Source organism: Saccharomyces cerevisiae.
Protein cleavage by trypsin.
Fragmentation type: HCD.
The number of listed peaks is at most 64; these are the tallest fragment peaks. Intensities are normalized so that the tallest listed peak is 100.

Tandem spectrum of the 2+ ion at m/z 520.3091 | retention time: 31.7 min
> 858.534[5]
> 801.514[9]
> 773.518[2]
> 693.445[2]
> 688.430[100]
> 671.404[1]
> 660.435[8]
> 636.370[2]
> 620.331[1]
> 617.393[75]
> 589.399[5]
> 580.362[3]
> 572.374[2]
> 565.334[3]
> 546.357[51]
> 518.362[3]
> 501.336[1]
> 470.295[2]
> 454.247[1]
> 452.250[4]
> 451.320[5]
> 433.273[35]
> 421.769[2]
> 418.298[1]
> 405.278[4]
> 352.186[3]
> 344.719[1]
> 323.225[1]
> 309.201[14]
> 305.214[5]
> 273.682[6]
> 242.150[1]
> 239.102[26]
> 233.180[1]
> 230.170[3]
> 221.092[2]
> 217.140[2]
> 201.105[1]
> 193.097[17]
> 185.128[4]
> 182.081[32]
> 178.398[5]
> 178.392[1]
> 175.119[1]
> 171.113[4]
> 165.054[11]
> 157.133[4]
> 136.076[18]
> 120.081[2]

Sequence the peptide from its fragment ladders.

For the precursor at m/z 520.3091 in charge state 2+, the neutral mass is 1038.604 Da.

y series, C-terminal end first, starting from the mass of water plus a proton (19.018):
y1 182.081: +163.063 = Y
y2 239.102: +57.021 = G
y3 352.186: +113.084 = L/I
Subtract the last y ion from the whole peptide (MH+): 687.42 = an unresolved gap

The b series goes from the N-terminus, and its starting value is a proton (1.007):
b1 433.273: +432.266 = Q with the terminal +304.21
b2 546.357: +113.084 = L/I
b3 617.393: +71.036 = A
b4 688.430: +71.037 = A
b5 801.514: +113.084 = L/I
b6 858.534: +57.020 = G
From the final b ion to the whole peptide (MH+ minus water): 163.07 = Y

The matched peptide is (tmtpro)-QLAALGY, calculated mass 1038.603 Da. Note that the steps do not separate L from I.

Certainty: very high
Fragment assignments: 136.076 is immonium Y, 157.133 is internal-LA-CO, 171.113 is internal-LG, 182.081 is y1, 185.128 is internal-LA, 221.092 is y2-H2O, 239.102 is y2, 242.150 is internal-ALG, 305.214 is cleaved tag, 352.186 is y3, 405.278 is a1, 433.273 is b1, 518.362 is a2, 546.357 is b2, 589.399 is a3, 617.393 is b3, 660.435 is a4, 671.404 is b4-NH3, 688.430 is b4, 773.518 is a5, 801.514 is b5, 858.534 is b6